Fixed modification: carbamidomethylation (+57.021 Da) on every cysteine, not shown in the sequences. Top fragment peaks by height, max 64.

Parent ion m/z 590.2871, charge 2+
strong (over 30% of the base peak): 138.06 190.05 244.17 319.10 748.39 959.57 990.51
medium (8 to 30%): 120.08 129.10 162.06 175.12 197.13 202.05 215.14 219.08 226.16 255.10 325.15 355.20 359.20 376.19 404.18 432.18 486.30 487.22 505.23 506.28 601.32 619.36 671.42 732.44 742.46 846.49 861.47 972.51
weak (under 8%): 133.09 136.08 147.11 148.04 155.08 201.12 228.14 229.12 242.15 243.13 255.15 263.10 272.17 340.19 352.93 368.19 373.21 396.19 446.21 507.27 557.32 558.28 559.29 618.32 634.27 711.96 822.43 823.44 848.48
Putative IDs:
1. [+42.0106]-M[+15.9949]EIFDIEPK 0.99
PTMs: acetylation on the N-terminus and oxidation on M1; Molecular formula: C53H82N10O18S; Theoretical neutral mass: 1178.5529 Da; Intensity explained: 62%; Organism: Homo sapiens
Identified fragments: 120.08: Imm-F | 129.10: y1-H2O | 147.11: y1 | 162.06: a1 | 190.05: b1 | 201.12: int DI-CO | 215.14: int EI-CO | 226.16: y2-H2O | 229.12: int DI | 243.13: int EI | 244.17: y2 | 255.10: b2-CH4SO | 263.10: int FD | 319.10: b2 | 340.19: int IEP | 355.20: y3-H2O | 368.19: b3-CH4SO | 373.21: y3 | 376.19: int IFD | 404.18: a3 | 432.18: b3 | 486.30: y4 | 505.23: int EIFD | 601.32: y5 | 748.39: y6 | 861.47: y7 | 972.51: y8-H2O | 990.51: y8

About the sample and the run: Sampled organism(s): Homo sapiens. Acquired with HCD fragmentation.